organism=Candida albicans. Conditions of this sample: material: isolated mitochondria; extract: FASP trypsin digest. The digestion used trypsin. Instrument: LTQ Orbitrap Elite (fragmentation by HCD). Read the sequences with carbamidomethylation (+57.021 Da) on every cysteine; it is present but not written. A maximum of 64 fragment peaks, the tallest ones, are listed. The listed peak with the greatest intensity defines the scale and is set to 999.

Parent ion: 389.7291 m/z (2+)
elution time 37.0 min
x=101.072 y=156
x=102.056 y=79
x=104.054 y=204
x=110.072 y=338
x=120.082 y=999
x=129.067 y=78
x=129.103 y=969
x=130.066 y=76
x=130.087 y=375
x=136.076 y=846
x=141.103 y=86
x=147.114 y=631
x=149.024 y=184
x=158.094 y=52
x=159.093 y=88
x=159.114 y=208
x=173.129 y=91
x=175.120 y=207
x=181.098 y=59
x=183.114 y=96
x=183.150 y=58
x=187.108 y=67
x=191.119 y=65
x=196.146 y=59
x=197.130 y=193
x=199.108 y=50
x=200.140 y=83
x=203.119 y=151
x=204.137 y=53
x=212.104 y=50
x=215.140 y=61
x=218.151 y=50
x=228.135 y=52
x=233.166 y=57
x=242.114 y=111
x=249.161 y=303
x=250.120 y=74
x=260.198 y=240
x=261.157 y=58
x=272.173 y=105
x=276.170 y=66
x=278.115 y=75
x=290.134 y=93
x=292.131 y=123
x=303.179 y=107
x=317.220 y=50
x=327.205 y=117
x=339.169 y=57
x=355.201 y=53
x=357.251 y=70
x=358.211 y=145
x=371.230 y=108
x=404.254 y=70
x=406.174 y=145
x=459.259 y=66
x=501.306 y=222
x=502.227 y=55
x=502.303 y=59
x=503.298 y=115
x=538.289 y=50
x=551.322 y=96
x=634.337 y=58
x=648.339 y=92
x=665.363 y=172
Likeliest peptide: INFSLGK [near certain]
PTMs: none | Elemental formula: C36H59N9O10 | Share of listed intensity explained: 37% | Bonds covered: 6 of 6 | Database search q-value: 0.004 | Protein: Mon2p (MON2, A0A1D8PFK4) | Position in protein: 1525-1531 | Cleavage: one end was not made by the enzyme
Fragment assignments: 147.114 = y1, 204.137 = y2, 317.220 = y3, 404.254 = y4, 551.322 = y5, 665.363 = y6, 228.135 = b2, 129.103 = y1-H2O, 130.087 = y1-NH3, 187.108 = y2-NH3, 648.339 = y6-NH3, 200.140 = a2, 120.082 = immonium F